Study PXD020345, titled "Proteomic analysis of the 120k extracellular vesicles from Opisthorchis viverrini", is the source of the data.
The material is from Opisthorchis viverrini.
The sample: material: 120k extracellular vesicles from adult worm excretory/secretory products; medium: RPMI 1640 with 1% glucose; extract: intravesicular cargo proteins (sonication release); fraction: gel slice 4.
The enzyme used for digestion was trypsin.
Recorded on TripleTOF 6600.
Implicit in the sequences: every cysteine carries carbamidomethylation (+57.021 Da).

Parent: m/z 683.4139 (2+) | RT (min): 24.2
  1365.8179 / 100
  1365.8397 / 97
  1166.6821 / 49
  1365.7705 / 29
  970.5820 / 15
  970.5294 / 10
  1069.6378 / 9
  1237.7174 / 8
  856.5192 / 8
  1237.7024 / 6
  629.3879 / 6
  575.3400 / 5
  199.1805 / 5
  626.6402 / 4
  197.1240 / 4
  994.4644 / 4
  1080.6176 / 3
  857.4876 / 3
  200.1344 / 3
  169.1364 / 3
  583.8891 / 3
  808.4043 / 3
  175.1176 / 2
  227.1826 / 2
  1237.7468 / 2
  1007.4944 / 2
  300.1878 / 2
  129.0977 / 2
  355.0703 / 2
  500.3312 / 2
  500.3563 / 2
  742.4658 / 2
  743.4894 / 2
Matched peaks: 175.12 is y1, 200.13 is b2, 500.36 is y4, 575.34 is y10-NH3++, 629.39 is y5, 742.47 is y6, 856.52 is y7, 970.58 is y8, 1069.64 is y9, 1166.68 is y10, 1237.72 is y11, 1365.82 is precursor
Best candidate: KAPVNNIELIVR
Match confidence: confident, 99%
Modified residues: none; Elemental formula: C61H108N18O17; Mass error: -0.5 ppm; Matched intensity: 53%; Backbone bonds with an ion: 9 of 11; Source protein: PDZ/DHR/GLGF domain protein (X801_00419, A0A1S8XAB9); Residues: 184-195